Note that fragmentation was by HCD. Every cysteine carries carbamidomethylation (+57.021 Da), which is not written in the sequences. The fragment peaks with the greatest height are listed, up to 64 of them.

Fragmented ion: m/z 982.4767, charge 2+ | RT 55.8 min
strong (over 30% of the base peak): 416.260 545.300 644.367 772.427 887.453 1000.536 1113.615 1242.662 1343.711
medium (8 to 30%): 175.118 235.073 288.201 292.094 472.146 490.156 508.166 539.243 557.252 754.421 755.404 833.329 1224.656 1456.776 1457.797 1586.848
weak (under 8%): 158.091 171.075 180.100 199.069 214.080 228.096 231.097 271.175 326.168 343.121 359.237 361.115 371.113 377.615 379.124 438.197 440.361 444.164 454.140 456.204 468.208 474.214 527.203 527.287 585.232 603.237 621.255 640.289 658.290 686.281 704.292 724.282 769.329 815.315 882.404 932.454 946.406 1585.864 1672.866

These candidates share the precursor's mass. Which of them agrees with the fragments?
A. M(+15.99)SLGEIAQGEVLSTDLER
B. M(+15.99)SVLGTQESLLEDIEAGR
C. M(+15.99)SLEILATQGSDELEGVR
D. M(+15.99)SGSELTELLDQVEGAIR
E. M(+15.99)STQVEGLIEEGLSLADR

D fits best. b and y ions matched to peaks: 2 for A, 3 for B, 2 for C, 18 for D and 2 for E.

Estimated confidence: 99%
Peaks accounted for: 158.09 y1-NH3 | 171.08 b2-CH4SO | 175.12 y1 | 228.10 b3-CH4SO | 231.10 internal TE | 235.07 b2 | 271.18 y2-NH3 | 288.20 y2 | 292.09 b3 | 359.24 y3 | 361.12 b4-H2O | 379.12 b4 | 416.26 y4 | 490.16 b5-H2O | 508.17 b5 | 527.29 y5-H2O | 545.30 y5 | 557.25 b6-CH4SO | 603.24 b6-H2O | 621.26 b6 | 644.37 y6 | 704.29 b7-H2O | 754.42 y7-H2O | 755.40 y7-NH3 | 772.43 y7 | 833.33 b8-H2O | 887.45 y8 | 946.41 b9-H2O | 1000.54 y9 | 1113.62 y10 | 1224.66 y11-H2O | 1242.66 y11 | 1343.71 y12 | 1672.87 y15